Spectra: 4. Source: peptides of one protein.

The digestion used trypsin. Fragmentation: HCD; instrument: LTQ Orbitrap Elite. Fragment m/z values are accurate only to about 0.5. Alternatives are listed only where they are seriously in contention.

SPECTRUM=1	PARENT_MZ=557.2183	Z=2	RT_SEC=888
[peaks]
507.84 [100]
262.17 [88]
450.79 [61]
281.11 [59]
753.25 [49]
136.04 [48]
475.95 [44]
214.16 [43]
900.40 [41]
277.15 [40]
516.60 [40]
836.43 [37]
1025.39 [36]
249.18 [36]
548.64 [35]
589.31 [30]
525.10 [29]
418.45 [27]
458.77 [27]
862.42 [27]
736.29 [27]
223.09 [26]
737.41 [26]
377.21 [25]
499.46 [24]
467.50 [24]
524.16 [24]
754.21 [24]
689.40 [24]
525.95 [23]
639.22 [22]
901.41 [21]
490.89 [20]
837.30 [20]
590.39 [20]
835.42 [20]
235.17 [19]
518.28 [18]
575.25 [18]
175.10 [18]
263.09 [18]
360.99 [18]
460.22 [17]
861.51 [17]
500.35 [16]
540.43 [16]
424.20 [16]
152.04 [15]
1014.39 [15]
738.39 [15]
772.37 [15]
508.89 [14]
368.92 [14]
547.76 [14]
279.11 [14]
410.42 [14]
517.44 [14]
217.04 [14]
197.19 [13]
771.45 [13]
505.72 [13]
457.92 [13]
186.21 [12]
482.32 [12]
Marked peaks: 175.10 y1+ +R | 262.17 y2+ +S | 377.21 y3+ +D | 524.16 y4+ +M[Oxidation] | 639.22 y5+ +D | 753.25 y6+ +N | 900.40 y7+ +M[Oxidation] | 450.79 y7++ | 1014.39 y8+ +N | 507.84 y8++ | 214.16 b2+ +VN | 736.29 y6-NH3+ | 197.19 b2-NH3+ | 186.21 a2+ | 548.64 prec-H2O++ | 754.21 y6+ isotope | 901.41 y7+ isotope
Proposed peptide: VNM[Oxidation]NDM[Oxidation]DSR [99%]

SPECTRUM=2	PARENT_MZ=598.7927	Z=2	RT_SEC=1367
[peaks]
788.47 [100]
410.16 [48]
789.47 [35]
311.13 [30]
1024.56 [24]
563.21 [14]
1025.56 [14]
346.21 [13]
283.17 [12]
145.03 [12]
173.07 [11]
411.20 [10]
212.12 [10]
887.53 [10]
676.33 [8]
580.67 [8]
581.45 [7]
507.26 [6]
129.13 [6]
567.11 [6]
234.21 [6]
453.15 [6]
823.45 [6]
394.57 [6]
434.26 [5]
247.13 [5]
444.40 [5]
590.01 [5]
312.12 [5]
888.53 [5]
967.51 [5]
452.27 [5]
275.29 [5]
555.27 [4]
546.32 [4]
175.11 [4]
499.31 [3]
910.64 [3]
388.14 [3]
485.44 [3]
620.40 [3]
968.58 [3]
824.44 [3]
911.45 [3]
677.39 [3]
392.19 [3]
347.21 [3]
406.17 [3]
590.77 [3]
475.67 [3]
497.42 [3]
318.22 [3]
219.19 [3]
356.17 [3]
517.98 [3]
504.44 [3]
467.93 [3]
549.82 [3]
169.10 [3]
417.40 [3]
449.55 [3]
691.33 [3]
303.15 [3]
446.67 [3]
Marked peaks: 234.21 y2+ +SK | 434.26 y4+ +AE | 563.21 y5+ +E | 676.33 y6+ +I | 823.45 y7+ +F | 967.51 y9+ +GS | 1024.56 y10+ +G | 173.07 b2+ +AT | 129.13 y1-H2O+ | 546.32 y5-NH3+ | 212.12 b3-H2O+ | 356.17 b5-H2O+ | 145.03 a2+ | 346.21 a5+ or y3-NH3+ | 677.39 y6+ isotope | 824.44 y7+ isotope | 968.58 y9+ isotope | 1025.56 y10+ isotope
Proposed peptide: ATGGSFIEAESK [99%]

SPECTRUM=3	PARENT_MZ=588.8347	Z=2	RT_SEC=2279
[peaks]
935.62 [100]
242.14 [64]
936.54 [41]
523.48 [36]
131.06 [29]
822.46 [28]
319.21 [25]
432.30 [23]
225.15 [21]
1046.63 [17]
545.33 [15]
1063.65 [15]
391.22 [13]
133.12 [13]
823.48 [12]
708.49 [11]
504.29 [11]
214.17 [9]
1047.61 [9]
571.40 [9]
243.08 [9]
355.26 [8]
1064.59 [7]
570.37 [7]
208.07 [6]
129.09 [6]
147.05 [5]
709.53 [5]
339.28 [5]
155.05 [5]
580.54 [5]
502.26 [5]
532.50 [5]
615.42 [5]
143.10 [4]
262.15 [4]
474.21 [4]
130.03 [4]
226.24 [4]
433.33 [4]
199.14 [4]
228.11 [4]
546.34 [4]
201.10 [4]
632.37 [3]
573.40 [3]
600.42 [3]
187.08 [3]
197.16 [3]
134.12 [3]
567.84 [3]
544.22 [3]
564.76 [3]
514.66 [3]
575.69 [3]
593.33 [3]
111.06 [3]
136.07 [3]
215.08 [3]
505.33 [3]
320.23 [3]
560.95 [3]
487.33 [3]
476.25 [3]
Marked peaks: 147.05 y1+ +K | 262.15 y2+ +D | 319.21 y3+ +G | 432.30 y4+ +I | 545.33 y5+ +I | 708.49 y6+ +Y | 822.46 y7+ +N | 935.62 y8+ +L | 1063.65 y9+ +Q | 532.50 y9++ | 242.14 b2+ +IQ | 355.26 b3+ +L | 632.37 b5+ +NY | 129.09 y1-H2O+ | 1046.63 y9-NH3+ | 523.48 y9-H2O++ | 225.15 b2-NH3+ | 615.42 b5-NH3+ | 214.17 a2+ | 136.07 imm. Y | 433.33 y4+ isotope | 546.34 y5+ isotope | 709.53 y6+ isotope | 823.48 y7+ isotope | 936.54 y8+ isotope | 1047.61 y9-NH3+ isotope | 1064.59 y9+ isotope
Proposed peptide: IQLNYIIGDK [99%]

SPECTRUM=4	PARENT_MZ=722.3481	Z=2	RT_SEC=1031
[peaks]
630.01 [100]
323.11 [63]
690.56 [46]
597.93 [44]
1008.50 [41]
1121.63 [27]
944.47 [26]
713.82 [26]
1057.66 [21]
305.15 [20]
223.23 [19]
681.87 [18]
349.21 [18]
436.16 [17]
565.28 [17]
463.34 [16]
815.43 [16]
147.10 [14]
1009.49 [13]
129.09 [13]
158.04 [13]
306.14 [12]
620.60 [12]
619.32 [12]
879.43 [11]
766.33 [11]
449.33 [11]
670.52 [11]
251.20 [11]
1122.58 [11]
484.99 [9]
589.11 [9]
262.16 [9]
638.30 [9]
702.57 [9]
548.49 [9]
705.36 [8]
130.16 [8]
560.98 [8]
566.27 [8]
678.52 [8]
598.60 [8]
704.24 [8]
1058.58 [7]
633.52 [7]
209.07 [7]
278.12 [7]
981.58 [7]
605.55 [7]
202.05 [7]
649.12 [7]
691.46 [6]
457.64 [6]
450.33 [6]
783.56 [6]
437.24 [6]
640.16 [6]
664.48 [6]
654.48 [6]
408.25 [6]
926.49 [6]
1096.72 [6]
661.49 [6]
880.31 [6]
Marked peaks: 147.10 y1+ +K | 262.16 y2+ +D | 349.21 y3+ +S | 463.34 y4+ +N | 619.32 y6+ +GV | 766.33 y7+ +M[Oxidation] | 879.43 y8+ +L | 1008.50 y9+ +E | 1121.63 y10+ +I | 630.01 y11++ +H | 323.11 b3+ +NAH | 436.16 b4+ +I | 565.28 b5+ +E | 678.52 b6+ +L | 981.58 b9+ +M[Oxidation]GV | 129.09 y1-H2O+ | 305.15 b3-H2O+ | 661.49 b6-NH3+ | 158.04 a2+ | 408.25 a4+ | 437.24 b4+ isotope | 566.27 b5+ isotope | 880.31 y8+ isotope | 1009.49 y9+ isotope | 1122.58 y10+ isotope
Proposed peptide: NAHIELM[Oxidation]GVNSDK [99%]

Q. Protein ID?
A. Uncharacterized protein (Ccel_0254, B8I561, Ruminiclostridium cellulolyticum).

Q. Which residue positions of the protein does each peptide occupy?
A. NAHIELMGVNSDK (241-253), IQLNYIIGDK (263-272), VNMNDMDSR (328-336), ATGGSFIEAESK (365-376).

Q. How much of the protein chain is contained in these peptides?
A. covered=44; length=400 residues; coverage=11%